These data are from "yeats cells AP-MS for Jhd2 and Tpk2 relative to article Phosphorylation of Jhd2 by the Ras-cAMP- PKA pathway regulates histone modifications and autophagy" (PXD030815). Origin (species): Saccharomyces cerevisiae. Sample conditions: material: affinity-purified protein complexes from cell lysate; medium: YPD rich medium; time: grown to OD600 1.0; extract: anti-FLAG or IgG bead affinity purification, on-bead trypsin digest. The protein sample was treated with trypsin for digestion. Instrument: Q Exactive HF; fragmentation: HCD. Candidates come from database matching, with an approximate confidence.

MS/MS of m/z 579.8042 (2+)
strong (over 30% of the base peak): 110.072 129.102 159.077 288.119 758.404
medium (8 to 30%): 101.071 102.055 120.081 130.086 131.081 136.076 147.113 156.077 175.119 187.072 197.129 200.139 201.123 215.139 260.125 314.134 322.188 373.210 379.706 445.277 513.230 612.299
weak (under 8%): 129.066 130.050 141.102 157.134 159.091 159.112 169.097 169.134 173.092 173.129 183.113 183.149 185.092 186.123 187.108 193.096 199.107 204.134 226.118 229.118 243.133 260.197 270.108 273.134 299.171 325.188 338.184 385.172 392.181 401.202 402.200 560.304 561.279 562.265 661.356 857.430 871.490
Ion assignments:
101.07,Imm-Q
102.06,Imm-E
129.10,y1-H2O
130.09,y1-NH3
131.08,a2
147.11,y1
159.08,b2
187.07,internal-GE
199.11,internal-PT
215.14,internal-EI-CO
243.13,internal-EI
260.13,a3
270.11,b3-H2O
288.12,b3
299.17,internal-AQV
314.13,internal-PTD
373.21,a4
379.71,y7++
385.17,internal-PTDA
401.20,b4
445.28,y4
513.23,internal-PTDAQ
560.30,y5
612.30,internal-PTDAQV
661.36,y6
758.40,y7
871.49,y8
Peptide: TGEIPTDAQVK
Chance of being right: 0.99
Theoretical neutral mass: 1157.5928 Da
Precursor mass error: +0.9 ppm
Bonds covered: 7 of 10
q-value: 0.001
Neutral mass: 1157.594 Da
Specificity: one end was not made by the enzyme